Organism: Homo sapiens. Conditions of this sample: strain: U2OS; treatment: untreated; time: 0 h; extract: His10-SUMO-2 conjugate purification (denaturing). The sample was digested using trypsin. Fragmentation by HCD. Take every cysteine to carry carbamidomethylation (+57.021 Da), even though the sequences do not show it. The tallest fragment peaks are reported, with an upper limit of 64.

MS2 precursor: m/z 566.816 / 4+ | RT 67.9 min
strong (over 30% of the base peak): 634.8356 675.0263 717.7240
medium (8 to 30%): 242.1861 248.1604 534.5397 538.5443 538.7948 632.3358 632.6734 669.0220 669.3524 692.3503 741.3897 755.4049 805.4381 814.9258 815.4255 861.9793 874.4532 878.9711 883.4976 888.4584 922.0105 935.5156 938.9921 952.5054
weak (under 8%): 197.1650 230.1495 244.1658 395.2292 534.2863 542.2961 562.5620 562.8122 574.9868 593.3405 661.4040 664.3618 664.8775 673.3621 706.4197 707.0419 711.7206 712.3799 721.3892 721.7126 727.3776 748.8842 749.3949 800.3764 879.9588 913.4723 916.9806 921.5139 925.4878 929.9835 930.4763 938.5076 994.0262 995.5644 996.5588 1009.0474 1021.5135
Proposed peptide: LKQERILDAQRLEEFFTK [almost certain]
PTMs: none; Elemental formula: C102H166N28O30; Share of listed intensity explained: 55%; Bonds covered: 12 of 17; Protein: DNA endonuclease RBBP8 (RBBP8, Q99708); Protein positions: 45-62; Order not fixed by the main ion series: E4-R5, A9-R11, T17-K18
Marked peaks:
y2-H2O	230.15
b2	242.19
y2	248.16
y3	395.23
y17(4+)	538.54
y17(4+) iso1	538.79
y4	542.30
prec-NH3(4+)	562.56
prec-NH3(4+) iso1	562.81
b14(3+)	574.99
y15(3+)	632.34
y15(3+) iso1	632.67
y10(2+)	634.84
y16(3+)	675.03
y11(2+)	692.35
y17(3+)	717.72
y12(2+)	748.88
y6	800.38
y13(2+)	805.44
b14(2+)	861.98
y7	913.47
b15(2+)	935.52
y15-H2O(2+)	938.99
b16(2+)	1009.05